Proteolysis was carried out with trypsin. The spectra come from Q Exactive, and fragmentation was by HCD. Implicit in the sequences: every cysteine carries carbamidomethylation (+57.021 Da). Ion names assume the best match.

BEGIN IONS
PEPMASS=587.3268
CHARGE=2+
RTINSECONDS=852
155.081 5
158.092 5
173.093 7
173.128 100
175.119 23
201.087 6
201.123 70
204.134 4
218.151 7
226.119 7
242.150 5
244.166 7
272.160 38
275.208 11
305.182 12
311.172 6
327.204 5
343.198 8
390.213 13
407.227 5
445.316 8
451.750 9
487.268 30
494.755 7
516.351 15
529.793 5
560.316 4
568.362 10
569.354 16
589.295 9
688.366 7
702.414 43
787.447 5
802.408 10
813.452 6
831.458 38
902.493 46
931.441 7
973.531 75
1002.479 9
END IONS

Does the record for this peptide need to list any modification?
Nope.

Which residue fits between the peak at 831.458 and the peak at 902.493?
The spacing comes out at 71.035. That corresponds to alanine (A), residue mass 71.037.

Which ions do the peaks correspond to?
275.208 [y2], 445.316 [y4], 516.351 [y5], 702.414 [y7], 831.458 [y8], 902.493 [y9], 451.750 [y9 2+], 973.531 [y10], 487.268 [y10 2+], 201.123 [b2], 272.160 [b3], 343.198 [b4], 813.452 [y8-H2O], 407.227 [y8-H2O 2+], 173.128 [a2], 244.166 [a3], 173.093 [internal AE-CO], 201.087 [internal AE], 242.150 [internal AGI]

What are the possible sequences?
SLAAEGEAGIKK (very strong, 99%)

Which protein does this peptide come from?
(S)-2-hydroxy-acid oxidase (LOC104245167, A0A1U7YAR6, Nicotiana sylvestris), residues 315 to 326 (not unique: other genes encoding it, 3).

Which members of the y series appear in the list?
y2, y4, y5, y7, y8, y9 and y10.

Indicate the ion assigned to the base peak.
It is a2 at m/z 173.128: the first 2 residues (SL), charge 1+, minus CO.

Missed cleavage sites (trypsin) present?
The count is 1, after K11.